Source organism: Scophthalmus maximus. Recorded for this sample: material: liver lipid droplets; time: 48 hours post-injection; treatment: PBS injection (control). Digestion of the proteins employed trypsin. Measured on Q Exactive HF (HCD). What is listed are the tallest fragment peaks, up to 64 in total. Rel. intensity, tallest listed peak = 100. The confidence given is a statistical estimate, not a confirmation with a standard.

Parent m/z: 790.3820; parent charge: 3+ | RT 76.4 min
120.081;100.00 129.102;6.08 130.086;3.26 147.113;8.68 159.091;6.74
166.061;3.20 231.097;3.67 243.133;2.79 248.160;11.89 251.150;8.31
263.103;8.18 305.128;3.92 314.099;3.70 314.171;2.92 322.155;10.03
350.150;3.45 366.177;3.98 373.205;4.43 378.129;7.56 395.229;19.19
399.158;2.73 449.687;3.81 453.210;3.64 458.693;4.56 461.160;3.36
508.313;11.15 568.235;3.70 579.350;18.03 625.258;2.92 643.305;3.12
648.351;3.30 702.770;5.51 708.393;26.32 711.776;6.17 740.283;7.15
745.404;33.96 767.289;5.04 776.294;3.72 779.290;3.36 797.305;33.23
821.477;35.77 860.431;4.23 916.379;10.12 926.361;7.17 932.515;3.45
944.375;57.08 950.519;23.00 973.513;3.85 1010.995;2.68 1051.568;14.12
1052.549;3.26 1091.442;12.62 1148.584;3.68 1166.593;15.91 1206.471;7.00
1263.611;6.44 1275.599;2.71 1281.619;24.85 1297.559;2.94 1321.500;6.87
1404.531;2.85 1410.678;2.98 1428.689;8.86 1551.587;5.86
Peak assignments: 120.081 (F immonium) | 129.102 (y1-H2O) | 130.086 (y1-NH3) | 147.113 (y1) | 159.091 (W immonium) | 322.155 (a2) | 350.150 (b2) | 373.205 (y6++) | 648.351 (y5) | 745.404 (y6) | 860.431 (y7) | 973.513 (y8) | 1297.559 (b10)
Candidate: WYAEEFKDPMVLDPPAWFK
Confidence in the match: 90%
Modifications: none
Elemental formula: C116H157N23O29S
Precursor neutral mass: 2368.124 Da